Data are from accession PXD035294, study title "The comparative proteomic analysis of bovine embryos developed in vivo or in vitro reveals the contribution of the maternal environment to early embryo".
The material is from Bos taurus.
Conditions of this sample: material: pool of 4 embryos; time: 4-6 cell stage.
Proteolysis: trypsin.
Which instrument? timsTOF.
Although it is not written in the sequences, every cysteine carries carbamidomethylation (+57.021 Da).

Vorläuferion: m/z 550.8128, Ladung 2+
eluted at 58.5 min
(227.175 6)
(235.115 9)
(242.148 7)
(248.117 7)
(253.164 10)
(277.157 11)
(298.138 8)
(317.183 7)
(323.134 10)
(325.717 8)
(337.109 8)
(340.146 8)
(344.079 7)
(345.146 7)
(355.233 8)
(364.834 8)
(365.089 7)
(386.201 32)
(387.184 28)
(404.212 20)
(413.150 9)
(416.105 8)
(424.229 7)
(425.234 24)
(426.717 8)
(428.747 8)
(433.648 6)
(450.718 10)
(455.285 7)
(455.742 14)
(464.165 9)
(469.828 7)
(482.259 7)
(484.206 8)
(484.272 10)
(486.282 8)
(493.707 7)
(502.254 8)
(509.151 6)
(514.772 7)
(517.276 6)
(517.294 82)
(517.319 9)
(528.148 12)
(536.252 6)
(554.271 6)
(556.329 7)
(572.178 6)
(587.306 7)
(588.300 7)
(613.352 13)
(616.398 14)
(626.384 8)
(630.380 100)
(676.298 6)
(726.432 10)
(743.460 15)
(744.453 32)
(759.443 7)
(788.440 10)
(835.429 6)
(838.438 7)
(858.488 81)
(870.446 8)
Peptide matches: {"ELDILLQEK": "99%"}
Chemical formula: C49H85N11O17
Share of listed intensity explained: 49%
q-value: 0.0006
From protein: ATP-dependent DNA/RNA helicase DHX36 (DHX36, Q05B79)
Protein positions: 954-962
Taxon: Bos taurus
Measured neutral mass: 1099.611 Da
Ions assigned:
630.38,y5
517.29,y4
858.49,y7
386.20,y3-H2O
387.18,y3-NH3
404.21,y3
743.46,y6
613.35,y5-NH3
484.27,int. LLQE
726.43,y6-NH3
340.15,b3-H2O
355.23,int. LLQ
242.15,int. LQ
455.29,int. LDIL
227.18,int. IL